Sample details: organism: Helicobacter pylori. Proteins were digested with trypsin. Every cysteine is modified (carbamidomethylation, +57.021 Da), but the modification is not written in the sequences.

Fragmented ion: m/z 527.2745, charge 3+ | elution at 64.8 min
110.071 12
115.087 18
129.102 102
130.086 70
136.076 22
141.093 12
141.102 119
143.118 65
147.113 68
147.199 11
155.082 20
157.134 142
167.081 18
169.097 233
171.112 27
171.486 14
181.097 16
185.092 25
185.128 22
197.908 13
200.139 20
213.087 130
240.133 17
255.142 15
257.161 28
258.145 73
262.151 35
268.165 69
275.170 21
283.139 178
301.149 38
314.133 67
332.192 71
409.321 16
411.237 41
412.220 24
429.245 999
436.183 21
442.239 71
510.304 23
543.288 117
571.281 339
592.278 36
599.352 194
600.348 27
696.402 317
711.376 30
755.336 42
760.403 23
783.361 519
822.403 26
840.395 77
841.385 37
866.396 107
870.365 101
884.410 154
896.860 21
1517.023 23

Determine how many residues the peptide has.
Peptide length = 15 residues.

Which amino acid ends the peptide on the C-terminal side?
Lysine, symbol K.

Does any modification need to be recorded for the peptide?
Nope.

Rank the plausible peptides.
GLRDEPDTPAVPGQK - 99%

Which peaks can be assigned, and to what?
147.113,y1
275.170,y2
332.192,y3
429.245,y4
599.352,y6
696.402,y7
171.112,b2
442.239,b4
571.281,b5
783.361,b7
884.410,b8
129.102,y1-18
130.086,y1-17
257.161,y2-18
258.145,y2-17
411.237,y4-18
412.220,y4-17
866.396,b8-18
143.118,a2
543.288,a5
141.102,PA-28 internal
155.082,PG internal
169.097,PA internal
185.092,PD-28 internal
213.087,PD internal
268.165,PAV internal
283.139,PGQ internal
314.133,PDT internal

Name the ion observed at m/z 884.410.
The ion b8 accounts for m/z 884.410: the first 8 residues (GLRDEPDT), charge 1+.

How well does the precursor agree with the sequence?
Taking 527.2740 as the calculated m/z, the error equals +0.9 ppm.

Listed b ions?
b2, b4, b5, b7 and b8.

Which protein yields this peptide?
Nitrogen fixation protein NifU (F7218_00595, A0A7K1NYC8, Helicobacter pylori), residues 114 to 128; the same sequence is also encoded elsewhere (other genes: 2).